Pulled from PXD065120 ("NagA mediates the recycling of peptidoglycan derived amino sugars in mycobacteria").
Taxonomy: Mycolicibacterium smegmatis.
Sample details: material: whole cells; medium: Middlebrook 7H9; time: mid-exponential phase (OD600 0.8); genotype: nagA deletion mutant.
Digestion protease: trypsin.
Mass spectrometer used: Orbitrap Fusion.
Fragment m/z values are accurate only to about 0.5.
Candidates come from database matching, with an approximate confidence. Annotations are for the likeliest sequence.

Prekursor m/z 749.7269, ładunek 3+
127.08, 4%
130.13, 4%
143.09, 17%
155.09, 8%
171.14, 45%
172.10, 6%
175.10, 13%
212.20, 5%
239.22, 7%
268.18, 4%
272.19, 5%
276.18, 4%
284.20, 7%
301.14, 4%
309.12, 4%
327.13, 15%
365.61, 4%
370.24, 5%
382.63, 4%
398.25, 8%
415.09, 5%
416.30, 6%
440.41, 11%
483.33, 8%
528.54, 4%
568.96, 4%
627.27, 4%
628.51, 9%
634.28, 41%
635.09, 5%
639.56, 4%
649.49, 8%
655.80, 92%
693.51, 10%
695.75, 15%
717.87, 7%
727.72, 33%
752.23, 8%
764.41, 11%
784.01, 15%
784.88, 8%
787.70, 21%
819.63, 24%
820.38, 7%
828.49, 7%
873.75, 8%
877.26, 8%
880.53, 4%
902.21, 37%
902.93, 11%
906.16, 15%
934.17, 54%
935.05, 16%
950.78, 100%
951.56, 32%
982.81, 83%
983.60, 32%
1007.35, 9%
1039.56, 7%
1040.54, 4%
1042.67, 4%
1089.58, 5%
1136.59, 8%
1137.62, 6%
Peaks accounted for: 175.10 is y1+ +R | 416.30 is y4+ +AGL | 828.49 is y7+ +M(+15.99)HQ | 655.80 is y11++ | 727.72 is y13++ +GS | 819.63 is y15++ +AI | 877.26 is y16++ +D | 934.17 is y18++ +GG | 982.81 is y19++ +P | 171.14 is b2+ +VA | 284.20 is b3+ +L | 327.13 is y3-H2O+ | 398.25 is y4-H2O+ | 1136.59 is y10-NH3+ | 143.09 is a2+ | 784.01 is b16++ or y14++ | 1137.62 is y10-NH3+ isotope
Candidates: {"VALPGGDAIGSRPLDM(+15.99)HQAGLR": "almost certain"}
Elemental formula: C95H159N31O30S
Calculated mass: 2246.1590 Da
Precursor mass error: -0.1 ppm
Bonds covered: 10 of 21
Protein: UDP-N-acetylglucosamine 1-carboxyvinyltransferase (murA, I7FIQ1)
Protein positions: 111-132
Species: Mycolicibacterium smegmatis
Neutral mass: 2246.159 Da
Residues the ladder does not order: V1-A2, A8-I9, G10-S11, R12-D15, M16-Q18, A19-L21